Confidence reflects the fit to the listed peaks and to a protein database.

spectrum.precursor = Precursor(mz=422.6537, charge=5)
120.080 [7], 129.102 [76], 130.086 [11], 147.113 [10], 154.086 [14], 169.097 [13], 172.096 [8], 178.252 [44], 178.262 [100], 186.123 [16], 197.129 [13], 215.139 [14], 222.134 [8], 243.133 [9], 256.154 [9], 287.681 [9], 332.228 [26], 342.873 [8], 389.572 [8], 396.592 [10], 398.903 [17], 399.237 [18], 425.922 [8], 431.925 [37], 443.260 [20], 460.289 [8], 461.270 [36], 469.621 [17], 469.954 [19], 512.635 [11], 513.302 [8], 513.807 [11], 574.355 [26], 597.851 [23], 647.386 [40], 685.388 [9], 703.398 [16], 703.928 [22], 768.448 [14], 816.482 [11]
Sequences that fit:
1. SPKRATKKEPAVLELEGKK - 0.90
Modifications: none; Calculated monoisotopic mass: 2108.2317 Da; Cleavages seen: 8 of 18; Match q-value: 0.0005; Neutral mass: 2108.232 Da; Order not shown by the fragments: S1-E9, P10-A11, G17-K18
Peak assignments:
y1-18: 129.102
y1-17: 130.086
y1: 147.113
int(PA): 169.097
int(GK): 186.123
int(LE-28): 215.139
y4-18^2+: 222.134
int(LE): 243.133
y5^2+: 287.681
y3: 332.228
b9^3+: 342.873
b11^3+: 398.903
b11^3+ 13C: 399.237
b12^3+: 431.925
y4-18: 443.260
y4: 461.270
b13^3+: 469.621
b13^3+ 13C: 469.954
b14^3+: 512.635
b9^2+: 513.807
y5: 574.355
b11^2+: 597.851
b12^2+: 647.386
y6-18: 685.388
y6: 703.398
b13^2+: 703.928
b14^2+: 768.448
y7: 816.482

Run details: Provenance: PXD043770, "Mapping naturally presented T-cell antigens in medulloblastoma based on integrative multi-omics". The analysed material came from Homo sapiens. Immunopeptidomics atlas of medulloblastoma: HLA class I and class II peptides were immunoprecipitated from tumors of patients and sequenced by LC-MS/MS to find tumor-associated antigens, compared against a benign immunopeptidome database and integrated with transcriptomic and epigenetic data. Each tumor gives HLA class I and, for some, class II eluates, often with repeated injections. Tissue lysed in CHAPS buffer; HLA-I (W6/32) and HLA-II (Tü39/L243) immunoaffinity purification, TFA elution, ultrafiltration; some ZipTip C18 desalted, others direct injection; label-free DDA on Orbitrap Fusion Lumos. The spectra come from peptides that were not subjected to protease digestion. Acquisition: HCD on Orbitrap Fusion Lumos.